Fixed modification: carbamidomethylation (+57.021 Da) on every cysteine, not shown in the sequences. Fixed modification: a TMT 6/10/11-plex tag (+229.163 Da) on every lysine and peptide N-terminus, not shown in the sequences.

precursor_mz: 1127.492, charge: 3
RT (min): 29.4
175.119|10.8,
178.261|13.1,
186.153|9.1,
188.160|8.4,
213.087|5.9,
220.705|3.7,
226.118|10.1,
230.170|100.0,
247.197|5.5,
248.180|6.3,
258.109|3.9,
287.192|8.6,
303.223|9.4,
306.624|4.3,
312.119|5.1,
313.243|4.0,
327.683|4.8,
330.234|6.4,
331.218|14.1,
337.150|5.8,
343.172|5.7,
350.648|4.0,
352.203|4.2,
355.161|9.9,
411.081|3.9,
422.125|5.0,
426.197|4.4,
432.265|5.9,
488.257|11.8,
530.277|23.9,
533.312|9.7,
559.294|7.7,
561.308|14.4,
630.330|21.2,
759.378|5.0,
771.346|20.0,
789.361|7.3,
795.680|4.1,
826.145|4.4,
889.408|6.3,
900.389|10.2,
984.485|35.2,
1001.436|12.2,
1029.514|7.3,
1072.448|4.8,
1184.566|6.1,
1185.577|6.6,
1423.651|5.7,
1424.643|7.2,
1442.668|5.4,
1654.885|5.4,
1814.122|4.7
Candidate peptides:
#1 TTES[+79.9663]GSDS[+79.9663]ESKPDQEAEPQEAAGAQGR	25%
#2 TTES[+79.9663]GSDSES[+79.9663]KPDQEAEPQEAAGAQGR	25%
#3 TTESGS[+79.9663]DSES[+79.9663]KPDQEAEPQEAAGAQGR	20%
#4 TTESGS[+79.9663]DS[+79.9663]ESKPDQEAEPQEAAGAQGR	15%
The peaks do not settle the modification site.
Peaks accounted for under the best match:
| m/z | ion |
|---|---|
| 175.119 | y1 |
| 230.170 | tag ion |
| 303.223 | a1 |
| 331.218 | b1 |
| 337.150 | internal EPQ-H2O |
| 343.172 | y3-NH3 |
| 355.161 | internal EPQ |
| 426.197 | internal AEPQ |
| 432.265 | b2 |
| 488.257 | y5 |
| 533.312 | a3 |
| 559.294 | y6 |
| 561.308 | b3 |
| 630.330 | y7 |
| 759.378 | y8 |
| 889.408 | b7-H3PO4 |
| 984.485 | y10 |
| 1184.566 | y12 |
| 1185.577 | y12 isotope |
| 1423.651 | y14-H2O |
| 1424.643 | y14-NH3 |

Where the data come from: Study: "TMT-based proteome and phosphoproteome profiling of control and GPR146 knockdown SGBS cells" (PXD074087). The specimen is from Homo sapiens. Sample conditions: strain: SGBS; material: preadipocyte cells; extract: TiO2-enriched phosphopeptides; multiplexed conditions: control and GPR146 knockdown, 3 replicates each. Enzyme: trypsin. MS/MS on Orbitrap Fusion Lumos, fragmentation by HCD.